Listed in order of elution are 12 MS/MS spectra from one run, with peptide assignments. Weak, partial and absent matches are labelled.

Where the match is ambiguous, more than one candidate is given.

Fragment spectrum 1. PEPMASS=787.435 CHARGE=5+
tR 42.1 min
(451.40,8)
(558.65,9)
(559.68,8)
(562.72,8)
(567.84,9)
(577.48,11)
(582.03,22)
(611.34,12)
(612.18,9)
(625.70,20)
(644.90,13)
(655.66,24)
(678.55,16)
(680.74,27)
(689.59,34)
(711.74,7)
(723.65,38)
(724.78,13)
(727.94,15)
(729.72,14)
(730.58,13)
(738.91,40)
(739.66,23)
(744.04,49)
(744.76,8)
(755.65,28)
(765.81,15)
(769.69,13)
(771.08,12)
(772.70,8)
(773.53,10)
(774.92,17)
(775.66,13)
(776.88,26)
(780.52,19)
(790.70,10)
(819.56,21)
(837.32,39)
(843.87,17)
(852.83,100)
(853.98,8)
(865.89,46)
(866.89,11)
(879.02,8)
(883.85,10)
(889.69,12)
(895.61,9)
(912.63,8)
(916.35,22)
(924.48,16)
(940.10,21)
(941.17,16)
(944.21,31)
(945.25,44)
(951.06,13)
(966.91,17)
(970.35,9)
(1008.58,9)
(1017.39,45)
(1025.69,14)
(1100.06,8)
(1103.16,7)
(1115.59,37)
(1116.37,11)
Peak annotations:
451.40 → y1
790.70 → y4
655.66 → y6++
837.32 → y9++
1017.39 → y13++
711.74 → y14+++
1115.59 → y15++
744.04 → y15+++
1025.69 → b7
582.03 → b8++
689.59 → b10++
738.91 → b11++
852.83 → y18+++ or b13++
Shortlist: {"(tmtpro)-DGLASYNHSQVVQPVTTTGPEHSK(tmtpro)PLEK(tmtpro) as its M+1 isotope": "98%"}
Modifications: a TMTpro tag on the N-terminus, a TMTpro tag on K24 and a TMTpro tag on K28 | Calculated monoisotopic mass: 3931.1261 Da | Explained intensity: 35% | Cleavages seen: 11 of 27

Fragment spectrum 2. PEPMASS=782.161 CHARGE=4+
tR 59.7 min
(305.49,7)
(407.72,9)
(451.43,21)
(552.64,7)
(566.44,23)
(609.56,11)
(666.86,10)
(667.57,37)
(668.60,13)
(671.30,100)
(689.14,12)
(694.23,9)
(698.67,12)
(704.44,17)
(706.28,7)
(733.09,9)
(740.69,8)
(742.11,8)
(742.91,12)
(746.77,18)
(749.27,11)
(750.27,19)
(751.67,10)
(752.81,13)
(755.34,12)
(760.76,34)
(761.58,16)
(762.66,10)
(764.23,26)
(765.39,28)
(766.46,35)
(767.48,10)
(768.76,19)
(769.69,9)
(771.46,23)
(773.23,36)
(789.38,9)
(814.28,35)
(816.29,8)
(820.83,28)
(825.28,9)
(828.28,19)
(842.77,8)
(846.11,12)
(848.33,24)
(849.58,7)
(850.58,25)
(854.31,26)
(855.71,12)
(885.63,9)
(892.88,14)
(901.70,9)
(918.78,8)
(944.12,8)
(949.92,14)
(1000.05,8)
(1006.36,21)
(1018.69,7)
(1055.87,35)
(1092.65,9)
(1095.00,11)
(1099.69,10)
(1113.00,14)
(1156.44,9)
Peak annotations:
451.43 → y1
566.44 → y2
667.57 → y3
814.28 → y4
901.70 → y5
671.30 → y9++
828.28 → b9++
892.88 → b10++
949.92 → b11++
1006.36 → b12++
1055.87 → b13++
1113.00 → b14++
1156.44 → b15++
849.58 → a5
668.60 → y3 M+1
Shortlist: {"(tmtpro)-SQQNDC(cam)ANK(tmtpro)ENIVNSFTDK(tmtpro) as its M+1 isotope": "50%", "(tmtpro)-SQQNDC(cam)AN(deam)K(tmtpro)ENIVNSFTDK(tmtpro)": "20%", "(tmtpro)-SQQN(deam)DC(cam)ANK(tmtpro)ENIVNSFTDK(tmtpro)": "15%"}
A deamidated peptide is hard to tell from a heavier isotope of the unmodified one.

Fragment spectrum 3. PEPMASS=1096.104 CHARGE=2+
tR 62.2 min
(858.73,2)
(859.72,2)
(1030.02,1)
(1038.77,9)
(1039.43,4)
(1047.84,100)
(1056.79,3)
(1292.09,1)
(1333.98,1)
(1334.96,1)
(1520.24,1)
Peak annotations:
858.73 → y8
Shortlist: {"(tmtpro)-S(ph)NSVEK(tmtpro)PVSSILSR": "25%", "(tmtpro)-SNS(ph)VEK(tmtpro)PVSSILSR": "25%"}
These differ only in where the modification sits.

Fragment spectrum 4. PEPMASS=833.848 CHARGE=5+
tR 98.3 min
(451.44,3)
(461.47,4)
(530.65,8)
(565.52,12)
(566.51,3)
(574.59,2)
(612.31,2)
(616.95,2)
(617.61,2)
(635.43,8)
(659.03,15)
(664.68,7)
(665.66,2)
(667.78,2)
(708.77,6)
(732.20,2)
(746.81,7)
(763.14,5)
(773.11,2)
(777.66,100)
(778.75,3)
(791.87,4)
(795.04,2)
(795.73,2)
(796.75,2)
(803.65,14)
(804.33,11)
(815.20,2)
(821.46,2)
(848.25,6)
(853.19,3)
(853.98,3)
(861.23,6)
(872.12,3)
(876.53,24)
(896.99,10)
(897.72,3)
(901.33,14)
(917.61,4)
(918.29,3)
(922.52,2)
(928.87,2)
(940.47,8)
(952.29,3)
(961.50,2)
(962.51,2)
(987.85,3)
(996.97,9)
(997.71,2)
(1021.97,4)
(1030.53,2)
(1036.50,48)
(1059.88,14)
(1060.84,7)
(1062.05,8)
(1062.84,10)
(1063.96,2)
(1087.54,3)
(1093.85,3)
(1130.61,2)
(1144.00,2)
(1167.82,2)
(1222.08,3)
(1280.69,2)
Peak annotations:
451.44 → y1
565.52 → y2
664.68 → y3
777.66 → y4
1059.88 → y7
746.81 → y8++
803.65 → y9++
896.99 → y11++
461.47 → b5++
796.75 → b11++
861.23 → b12++
996.97 → b15++
1144.00 → b17++
566.51 → y2 M+1
665.66 → y3 M+1
778.75 → y4 M+1
1060.84 → y7 M+1
Shortlist: {"(tmtpro)-SREEDPTLTEEEISAMYSSVNK(tmtpro)PGQLVNK(tmtpro) as its M+1 isotope": "85%", "(tmtpro)-SREEDPTLTEEEISAMYSSVN(deam)K(tmtpro)PGQLVNK(tmtpro)": "10%"}
A deamidated peptide is hard to tell from a heavier isotope of the unmodified one.
Modifications: a TMTpro tag on the N-terminus, a TMTpro tag on K22 and a TMTpro tag on K29 | Calculated monoisotopic mass: 4163.1878 Da | Explained intensity: 45% | Cleavages seen: 13 of 28

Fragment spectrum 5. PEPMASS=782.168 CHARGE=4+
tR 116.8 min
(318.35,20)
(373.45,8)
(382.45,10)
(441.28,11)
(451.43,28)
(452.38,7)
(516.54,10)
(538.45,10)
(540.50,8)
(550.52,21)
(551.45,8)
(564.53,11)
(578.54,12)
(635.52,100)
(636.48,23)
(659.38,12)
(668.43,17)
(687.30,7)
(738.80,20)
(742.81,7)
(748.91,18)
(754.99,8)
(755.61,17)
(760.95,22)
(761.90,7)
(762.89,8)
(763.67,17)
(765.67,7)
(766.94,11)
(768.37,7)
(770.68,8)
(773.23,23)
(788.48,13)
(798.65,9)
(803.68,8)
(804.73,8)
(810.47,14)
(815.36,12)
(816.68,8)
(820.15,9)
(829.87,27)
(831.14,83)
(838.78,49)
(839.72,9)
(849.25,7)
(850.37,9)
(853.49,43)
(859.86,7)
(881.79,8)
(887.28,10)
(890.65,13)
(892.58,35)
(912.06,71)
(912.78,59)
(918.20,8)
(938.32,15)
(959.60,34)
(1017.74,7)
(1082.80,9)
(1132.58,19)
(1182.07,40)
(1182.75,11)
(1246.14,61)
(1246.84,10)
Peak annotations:
451.43 → y1
538.45 → y2
635.52 → y3
318.35 → y3++
763.67 → y4
382.45 → y4++
738.80 → b9++
838.78 → b11++
912.06 → b12++
1182.07 → b17++
788.48 → b17+++
831.14 → b18+++
892.58 → b20+++
959.60 → y6-H2O
1182.75 → b7-NH3
773.23 → b10-H2O++ or y11-H2O++
452.38 → y1 M+1
636.48 → y3 M+1
Shortlist: {"(tmtpro)-HREDIEDYISLFPLDDVQPSK(tmtpro) as its M+1 isotope": "65%"}

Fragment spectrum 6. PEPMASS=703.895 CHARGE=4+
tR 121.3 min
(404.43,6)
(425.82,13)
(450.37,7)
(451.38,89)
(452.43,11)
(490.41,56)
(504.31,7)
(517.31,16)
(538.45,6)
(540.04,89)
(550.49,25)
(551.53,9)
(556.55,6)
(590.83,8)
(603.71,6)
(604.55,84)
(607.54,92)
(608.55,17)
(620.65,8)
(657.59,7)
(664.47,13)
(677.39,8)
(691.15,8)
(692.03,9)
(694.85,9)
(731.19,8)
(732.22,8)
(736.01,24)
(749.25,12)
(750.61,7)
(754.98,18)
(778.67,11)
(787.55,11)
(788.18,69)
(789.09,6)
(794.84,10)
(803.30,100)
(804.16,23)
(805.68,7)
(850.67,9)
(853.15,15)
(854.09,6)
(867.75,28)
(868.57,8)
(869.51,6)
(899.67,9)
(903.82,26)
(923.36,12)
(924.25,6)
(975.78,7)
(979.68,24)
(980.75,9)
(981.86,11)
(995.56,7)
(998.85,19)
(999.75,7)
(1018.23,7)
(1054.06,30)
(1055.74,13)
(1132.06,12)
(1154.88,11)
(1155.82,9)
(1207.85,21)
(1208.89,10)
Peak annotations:
451.38 → y1
550.49 → y2
607.54 → y3
805.68 → y5
803.30 → y14++
867.75 → y15++
981.86 → y17++
404.43 → b1
517.31 → b2
664.47 → b3
850.67 → b5
979.68 → b6
490.41 → b6++
540.04 → b7++
1207.85 → b8
604.55 → b8++
731.19 → b11++
853.15 → b13++
903.82 → b14++
975.78 → b16++
778.67 → b12-H2O++
787.55 → b12++ or y5-H2O
452.43 → y1 M+1
551.53 → y2 M+1
608.55 → y3 M+1
980.75 → b6 M+1
1208.89 → b8 M+1
Shortlist: {"(tmtpro)-VIM(ox)GEEVEPVGLMTGSGVVGVK(tmtpro) as its M+1 isotope": "99%"}
Modifications: a TMTpro tag on the N-terminus, oxidation on M3 and a TMTpro tag on K22 | Calculated monoisotopic mass: 2810.5419 Da | Explained intensity: 65% | Cleavages seen: 15 of 21

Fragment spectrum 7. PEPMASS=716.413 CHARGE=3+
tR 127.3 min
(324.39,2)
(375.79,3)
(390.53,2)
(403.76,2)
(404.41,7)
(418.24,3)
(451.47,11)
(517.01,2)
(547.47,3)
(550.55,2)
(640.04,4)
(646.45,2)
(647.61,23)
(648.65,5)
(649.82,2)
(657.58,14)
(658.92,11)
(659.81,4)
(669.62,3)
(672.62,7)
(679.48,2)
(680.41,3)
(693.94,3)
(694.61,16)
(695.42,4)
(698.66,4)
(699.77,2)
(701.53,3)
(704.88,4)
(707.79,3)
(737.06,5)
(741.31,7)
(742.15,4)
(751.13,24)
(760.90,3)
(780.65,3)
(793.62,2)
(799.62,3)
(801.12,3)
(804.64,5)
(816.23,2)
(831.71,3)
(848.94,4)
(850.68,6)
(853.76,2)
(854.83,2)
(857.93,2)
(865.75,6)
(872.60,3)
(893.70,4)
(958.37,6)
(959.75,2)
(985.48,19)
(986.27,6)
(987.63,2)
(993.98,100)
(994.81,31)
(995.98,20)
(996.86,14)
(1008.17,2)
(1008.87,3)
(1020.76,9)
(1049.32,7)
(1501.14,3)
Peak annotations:
451.47 → y1
550.55 → y2
647.61 → y3
324.39 → y3++
831.71 → y5
672.62 → y9++
737.06 → y10++
801.12 → y11++
865.75 → y12++
547.47 → b2
804.64 → b4
658.92 → b8++
694.61 → b9++
751.13 → b10++
799.62 → b11++
657.58 → b3-H2O
390.53 → a1
648.65 → y3 M+1
Shortlist: {"(tmtpro)-IEQEFLTEALPVK(tmtpro), carrying a sodium ion in place of a proton (+21.982 Da) at an undetermined site": "40%"}

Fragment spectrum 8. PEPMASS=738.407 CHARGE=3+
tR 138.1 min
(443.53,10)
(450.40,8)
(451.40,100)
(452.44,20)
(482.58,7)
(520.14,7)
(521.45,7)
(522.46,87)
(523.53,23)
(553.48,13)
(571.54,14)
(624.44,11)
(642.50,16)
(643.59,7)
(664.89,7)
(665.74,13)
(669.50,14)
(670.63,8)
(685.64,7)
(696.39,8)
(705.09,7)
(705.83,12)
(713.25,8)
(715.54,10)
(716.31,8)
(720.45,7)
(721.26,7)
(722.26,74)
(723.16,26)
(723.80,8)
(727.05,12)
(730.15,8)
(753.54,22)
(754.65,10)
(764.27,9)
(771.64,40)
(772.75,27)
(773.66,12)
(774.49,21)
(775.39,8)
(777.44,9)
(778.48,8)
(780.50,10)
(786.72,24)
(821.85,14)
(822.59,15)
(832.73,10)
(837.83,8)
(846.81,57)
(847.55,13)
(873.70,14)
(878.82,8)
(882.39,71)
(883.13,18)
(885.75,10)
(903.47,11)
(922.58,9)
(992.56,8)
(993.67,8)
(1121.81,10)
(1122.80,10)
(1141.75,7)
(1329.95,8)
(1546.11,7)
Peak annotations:
451.40 → y1
522.46 → y2
669.50 → y3
443.53 → y5++
722.26 → y10++
786.72 → y11++
821.85 → y12++
878.82 → y13++
571.54 → b6
642.50 → b7
771.64 → b8
715.54 → b14++
846.81 → b16++
882.39 → b17++
553.48 → b6-H2O
624.44 → b7-H2O
753.54 → b8-H2O
452.44 → y1 M+1
523.53 → y2 M+1
643.59 → b7 M+1
670.63 → y3 M+1
754.65 → b8-H2O M+1
Shortlist: {"SLVASLAEPDFVVTDFAK(tmtpro)": "90%"}
Modifications: a TMTpro tag on K18 | Calculated monoisotopic mass: 2212.1952 Da | Explained intensity: 60% | Cleavages seen: 9 of 17

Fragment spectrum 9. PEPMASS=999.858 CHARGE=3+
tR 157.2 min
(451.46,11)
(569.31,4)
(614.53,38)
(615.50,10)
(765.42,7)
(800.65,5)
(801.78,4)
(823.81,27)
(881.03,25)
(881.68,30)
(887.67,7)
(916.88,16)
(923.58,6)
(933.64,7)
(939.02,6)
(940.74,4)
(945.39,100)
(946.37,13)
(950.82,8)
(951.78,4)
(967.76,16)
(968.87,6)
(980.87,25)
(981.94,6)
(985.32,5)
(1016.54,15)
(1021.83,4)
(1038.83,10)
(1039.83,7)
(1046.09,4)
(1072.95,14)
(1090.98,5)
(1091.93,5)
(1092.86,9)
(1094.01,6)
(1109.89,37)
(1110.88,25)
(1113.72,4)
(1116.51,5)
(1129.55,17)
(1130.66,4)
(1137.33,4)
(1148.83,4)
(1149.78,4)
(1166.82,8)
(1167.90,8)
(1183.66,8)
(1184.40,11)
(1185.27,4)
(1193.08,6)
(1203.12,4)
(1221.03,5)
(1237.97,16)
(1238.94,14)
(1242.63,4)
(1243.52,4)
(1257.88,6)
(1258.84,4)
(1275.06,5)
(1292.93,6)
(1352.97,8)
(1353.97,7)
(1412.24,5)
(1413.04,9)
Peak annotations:
451.46 → y1
614.53 → y2
800.65 → y4
887.67 → y5
823.81 → y12++
881.03 → y13++
916.88 → y14++
945.39 → y15++
980.87 → y16++
1072.95 → y18++
1129.55 → y19++
967.76 → b9
1038.83 → b10
1109.89 → b11
1166.82 → b12
1237.97 → b13
1352.97 → b14
950.82 → b9-NH3
1021.83 → b10-NH3
1092.86 → b11-NH3
1148.83 → b12-H2O
615.50 → y2 M+1
951.78 → b9-NH3 M+1
968.87 → b9 M+1
1039.83 → b10 M+1
1094.01 → b11-NH3 M+1
1110.88 → b11 M+1
1238.94 → b13 M+1
1353.97 → b14 M+1
Shortlist: {"NNSVVQVLLAAGADPNLGDDFSSVYK(tmtpro)": "99%"}
Modifications: a TMTpro tag on K26 | Calculated monoisotopic mass: 2996.5416 Da | Explained intensity: 68% | Cleavages seen: 12 of 25

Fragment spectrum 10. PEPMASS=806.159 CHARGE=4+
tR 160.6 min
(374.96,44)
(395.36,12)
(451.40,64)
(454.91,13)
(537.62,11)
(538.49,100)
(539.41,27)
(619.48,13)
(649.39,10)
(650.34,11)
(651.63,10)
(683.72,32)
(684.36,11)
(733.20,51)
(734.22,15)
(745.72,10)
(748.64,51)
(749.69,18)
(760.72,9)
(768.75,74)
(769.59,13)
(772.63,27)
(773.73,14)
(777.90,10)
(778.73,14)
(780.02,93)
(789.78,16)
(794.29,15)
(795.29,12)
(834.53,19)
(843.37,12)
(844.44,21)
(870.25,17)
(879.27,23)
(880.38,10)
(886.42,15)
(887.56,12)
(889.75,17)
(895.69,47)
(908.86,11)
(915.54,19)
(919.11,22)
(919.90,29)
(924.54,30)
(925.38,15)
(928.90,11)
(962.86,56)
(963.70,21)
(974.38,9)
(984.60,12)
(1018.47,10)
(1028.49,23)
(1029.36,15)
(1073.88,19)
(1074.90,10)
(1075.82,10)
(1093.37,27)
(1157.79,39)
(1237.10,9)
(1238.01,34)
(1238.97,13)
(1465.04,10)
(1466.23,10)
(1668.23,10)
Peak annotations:
451.40 → y1
538.49 → y2
651.63 → y3
748.64 → y4
374.96 → y4++
454.91 → y5++
843.37 → y11++
879.27 → y12++
928.90 → y13++
772.63 → b4
1073.88 → b7
537.62 → b7++
683.72 → b9++
1465.04 → b10
733.20 → b10++
768.75 → b11++
962.86 → b14++
1237.10 → b18++
539.41 → y2 M+1
749.69 → y4 M+1
773.73 → b4 M+1
1466.23 → b10 M+1
Shortlist: {"(tmtpro)-LQLLDGEYEVAMQEMEEC(cam)PISK(tmtpro) as its M+1 isotope": "60%", "(tmtpro)-LQ(deam)LLDGEYEVAMQEMEEC(cam)PISK(tmtpro)": "35%"}
A deamidated peptide is hard to tell from a heavier isotope of the unmodified one.

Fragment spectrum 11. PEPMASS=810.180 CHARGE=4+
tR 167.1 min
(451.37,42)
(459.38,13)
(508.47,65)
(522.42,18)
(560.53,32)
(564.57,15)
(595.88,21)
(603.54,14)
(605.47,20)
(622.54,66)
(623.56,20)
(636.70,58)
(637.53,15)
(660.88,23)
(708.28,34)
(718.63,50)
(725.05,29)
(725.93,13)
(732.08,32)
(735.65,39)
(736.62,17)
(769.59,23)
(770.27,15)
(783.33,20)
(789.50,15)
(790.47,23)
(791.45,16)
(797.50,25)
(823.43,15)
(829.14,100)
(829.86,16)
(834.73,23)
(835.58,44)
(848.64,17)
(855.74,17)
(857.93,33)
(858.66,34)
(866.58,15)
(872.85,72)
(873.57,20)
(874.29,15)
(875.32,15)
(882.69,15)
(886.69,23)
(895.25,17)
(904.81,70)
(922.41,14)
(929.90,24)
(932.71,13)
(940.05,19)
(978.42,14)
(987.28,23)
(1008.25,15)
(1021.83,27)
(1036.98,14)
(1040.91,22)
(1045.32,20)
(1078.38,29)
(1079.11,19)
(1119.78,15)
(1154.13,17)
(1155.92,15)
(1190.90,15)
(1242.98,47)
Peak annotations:
451.37 → y1
508.47 → y2
622.54 → y3
735.65 → y4
848.64 → y5
895.25 → y13++
1119.78 → b8
1190.90 → b9
987.28 → b15++
605.47 → y3-NH3
932.71 → y6-NH3
789.50 → b5-NH3
904.81 → b14-H2O++
1021.83 → b16-H2O++
1078.38 → b17-H2O++
1242.98 → b20-H2O++
623.56 → y3 M+1
736.62 → y4 M+1
Shortlist: {"(tmtpro)-AQNSTELAAEEYTLM(ox)SIDTIINGK(tmtpro) as its M+1 isotope": "90%"}
Modifications: a TMTpro tag on the N-terminus, oxidation on M15 and a TMTpro tag on K24 | Calculated monoisotopic mass: 3235.6779 Da | Explained intensity: 33% | Cleavages seen: 9 of 23

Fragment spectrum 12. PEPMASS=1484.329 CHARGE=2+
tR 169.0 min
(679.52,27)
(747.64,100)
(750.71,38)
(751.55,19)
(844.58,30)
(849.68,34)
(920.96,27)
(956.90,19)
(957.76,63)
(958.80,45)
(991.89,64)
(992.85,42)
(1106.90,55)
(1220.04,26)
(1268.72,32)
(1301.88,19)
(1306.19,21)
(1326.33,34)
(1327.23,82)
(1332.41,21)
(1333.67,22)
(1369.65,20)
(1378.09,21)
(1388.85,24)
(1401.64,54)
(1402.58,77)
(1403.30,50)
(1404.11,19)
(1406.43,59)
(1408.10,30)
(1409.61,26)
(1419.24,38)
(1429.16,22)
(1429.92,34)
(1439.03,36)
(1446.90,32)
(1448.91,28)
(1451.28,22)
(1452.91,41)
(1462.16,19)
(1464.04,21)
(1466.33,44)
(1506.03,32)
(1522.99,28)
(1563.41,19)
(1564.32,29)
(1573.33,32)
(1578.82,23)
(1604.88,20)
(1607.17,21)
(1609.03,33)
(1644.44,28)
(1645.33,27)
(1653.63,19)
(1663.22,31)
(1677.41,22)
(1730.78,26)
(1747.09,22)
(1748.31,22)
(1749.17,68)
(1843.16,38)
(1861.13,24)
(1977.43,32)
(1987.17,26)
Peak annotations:
679.52 → y3
750.71 → y4
849.68 → y5
920.96 → y6
991.89 → y7
1106.90 → y8
1220.04 → y9
1462.16 → y11
747.64 → b4
844.58 → b5
957.76 → b6
1378.09 → b9
1506.03 → b10
1861.13 → b13
1843.16 → b13-H2O
751.55 → y4 M+1
958.80 → b6 M+1
992.85 → y7 M+1
Shortlist: {"(tmtpro)-LSLEPLPC(cam)YQLELDAAVAEVK(tmtpro) as its M+1 isotope": "99%"}
Modifications: a TMTpro tag on the N-terminus, carbamidomethylation on C8 and a TMTpro tag on K21 | Calculated monoisotopic mass: 2965.6331 Da | Explained intensity: 33% | Cleavages seen: 12 of 20

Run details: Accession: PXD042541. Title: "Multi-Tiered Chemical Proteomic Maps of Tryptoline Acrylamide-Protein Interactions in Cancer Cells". Organism: Homo sapiens. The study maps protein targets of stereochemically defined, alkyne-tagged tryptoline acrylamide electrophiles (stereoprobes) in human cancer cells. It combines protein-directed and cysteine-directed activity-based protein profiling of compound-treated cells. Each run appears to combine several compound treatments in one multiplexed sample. Conditions of this sample: strain: Ramos; material: cells. The protein sample was treated with trypsin for digestion. The data were collected using CID fragmentation. Fragment m/z values are accurate only to about 0.5.